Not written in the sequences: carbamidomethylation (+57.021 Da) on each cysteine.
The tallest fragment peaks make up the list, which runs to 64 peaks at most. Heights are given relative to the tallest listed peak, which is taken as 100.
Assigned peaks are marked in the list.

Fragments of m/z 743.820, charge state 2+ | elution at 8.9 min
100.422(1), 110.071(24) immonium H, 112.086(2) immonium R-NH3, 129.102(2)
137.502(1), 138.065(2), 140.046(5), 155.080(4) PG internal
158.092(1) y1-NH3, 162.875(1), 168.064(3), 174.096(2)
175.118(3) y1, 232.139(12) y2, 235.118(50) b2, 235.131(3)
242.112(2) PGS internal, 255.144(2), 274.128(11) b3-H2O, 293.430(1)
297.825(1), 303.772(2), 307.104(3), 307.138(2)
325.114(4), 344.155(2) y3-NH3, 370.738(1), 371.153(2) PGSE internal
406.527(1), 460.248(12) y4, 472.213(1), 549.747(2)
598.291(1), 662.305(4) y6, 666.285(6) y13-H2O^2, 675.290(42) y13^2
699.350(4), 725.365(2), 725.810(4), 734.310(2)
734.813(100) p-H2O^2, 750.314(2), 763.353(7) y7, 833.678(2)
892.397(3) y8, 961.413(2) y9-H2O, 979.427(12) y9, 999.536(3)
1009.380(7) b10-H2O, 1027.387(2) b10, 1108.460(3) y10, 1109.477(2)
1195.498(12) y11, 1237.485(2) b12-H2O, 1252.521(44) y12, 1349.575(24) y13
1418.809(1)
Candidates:
#1 HPGSESETSDVEGR (90%)
Elemental formula: C58H91N19O27
Calculated monoisotopic mass: 1485.6332 Da
Protein match: Protein HID1-like (LOC116308631, A0A6P8J5J1)
Location: 619-632

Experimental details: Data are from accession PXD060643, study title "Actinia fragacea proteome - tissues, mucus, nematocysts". In terms of species, the sample is from Actinia fragacea. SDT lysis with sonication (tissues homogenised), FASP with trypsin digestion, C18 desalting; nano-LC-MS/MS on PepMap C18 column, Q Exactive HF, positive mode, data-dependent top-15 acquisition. Sample conditions: extract: SDT buffer protein extract, trypsin digest. Protease for the digest: trypsin. Which instrument? Q Exactive HF.